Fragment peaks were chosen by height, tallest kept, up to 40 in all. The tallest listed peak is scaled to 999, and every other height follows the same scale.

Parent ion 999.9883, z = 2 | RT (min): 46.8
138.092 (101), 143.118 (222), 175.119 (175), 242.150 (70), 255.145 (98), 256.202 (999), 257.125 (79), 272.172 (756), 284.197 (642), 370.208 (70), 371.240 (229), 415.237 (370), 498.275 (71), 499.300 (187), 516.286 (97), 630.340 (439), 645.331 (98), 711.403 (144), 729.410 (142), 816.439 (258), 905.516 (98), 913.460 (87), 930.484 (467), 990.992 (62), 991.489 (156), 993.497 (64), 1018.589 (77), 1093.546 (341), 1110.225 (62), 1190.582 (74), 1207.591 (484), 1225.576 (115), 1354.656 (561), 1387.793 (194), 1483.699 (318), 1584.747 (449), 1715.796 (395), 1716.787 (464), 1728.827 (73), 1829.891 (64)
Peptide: K(+42.01)LMTEFNYNSVMQVPR (80%) or (+42.01)-KLMTEFNYNSVMQVPR (10%)
The peaks do not settle the modification site.
Precursor neutral mass: 1997.962 Da
Peak labels for the leading candidate: a2+ at 256.202 | y2+ at 272.172 | b2+ at 284.197 | y11+ at 1354.656 | y10+ at 1207.591 | y8+ at 930.484 | y14+ M+1 at 1716.787 | y13+ at 1584.747 | y5+ at 630.340 | y14+ at 1715.796 | b3+ at 415.237 | y9+ at 1093.546 | y12+ at 1483.699 | y7+ at 816.439 | y3+ at 371.240 | a1+ at 143.118 | y4+ at 499.300 | y1+ at 175.119 | p-NH3++ at 991.489 | y6+ at 729.410 | b5+ at 645.331 | y2-NH3+ at 255.145 | b4+ at 516.286 | y8-NH3+ at 913.460 | b4-H2O+ at 498.275 | p-H2O++ at 990.992

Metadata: Recorded for this sample: method: data-dependent acquisition. The peptides come from proteins digested with trypsin. Spectra were acquired by HCD fragmentation.